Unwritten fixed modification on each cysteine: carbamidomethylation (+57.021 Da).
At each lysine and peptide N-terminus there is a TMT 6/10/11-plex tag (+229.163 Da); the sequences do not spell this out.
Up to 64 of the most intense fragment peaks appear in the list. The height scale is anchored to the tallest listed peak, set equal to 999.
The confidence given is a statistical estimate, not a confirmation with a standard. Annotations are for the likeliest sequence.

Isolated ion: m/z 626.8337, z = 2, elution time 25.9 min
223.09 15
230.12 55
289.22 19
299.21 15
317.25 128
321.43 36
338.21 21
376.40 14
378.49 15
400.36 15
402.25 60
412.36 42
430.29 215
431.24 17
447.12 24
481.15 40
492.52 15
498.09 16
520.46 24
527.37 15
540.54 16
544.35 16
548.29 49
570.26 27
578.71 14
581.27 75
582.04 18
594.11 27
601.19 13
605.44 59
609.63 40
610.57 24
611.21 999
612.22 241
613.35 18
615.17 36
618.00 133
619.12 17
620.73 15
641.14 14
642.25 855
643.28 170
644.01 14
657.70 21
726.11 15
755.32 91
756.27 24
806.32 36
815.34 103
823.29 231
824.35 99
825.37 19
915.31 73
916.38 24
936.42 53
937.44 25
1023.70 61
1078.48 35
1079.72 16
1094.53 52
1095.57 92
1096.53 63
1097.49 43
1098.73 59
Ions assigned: b1 at 317.25 | y2 at 338.21 | a2 at 402.25 | b2 at 430.29 | b2 13C at 431.24 | y3-NH3 at 481.15 | y3 at 498.09 | y4-NH3 at 594.11 | y4 at 611.21 | y4 13C at 612.22 | parent-H2O^2 at 618.00 | b4 at 642.25 | b4 13C at 643.28 | b5 at 755.32 | b5 13C at 756.27 | y6-NH3 at 806.32 | y6 at 823.29 | y6 13C at 824.35 | b6 at 915.31 | b6 13C at 916.38 | y7 at 936.42 | y7 13C at 937.44 | b7 at 1078.48
First choice: SLPDICYR
Assignment confidence: 99%
Runners-up: none in contention
Mods: only the fixed ones; Calculated monoisotopic mass: 1251.6484 Da; Precursor mass error: +3.5 ppm; Backbone bonds with an ion: 6 of 7; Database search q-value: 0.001; Source protein: CCHC-type zinc finger nucleic acid binding protein (CNBP, P62633); Protein's organism: Homo sapiens; Measured neutral mass: 1251.653 Da

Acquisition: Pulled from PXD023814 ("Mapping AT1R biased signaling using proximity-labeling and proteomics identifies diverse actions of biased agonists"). The sample is from Homo sapiens. Experimental condition: material: cells (streptavidin-enriched proximity-labeled proteins); genotype: doxycycline-inducible AT1R-APEX overexpression; extract: biotin-streptavidin enrichment; method: TMT multiplexed labeling, Orbitrap. The peptides result from digestion with trypsin. These are CID spectra. Low-resolution MS/MS; allow 0.5 m/z on fragment masses.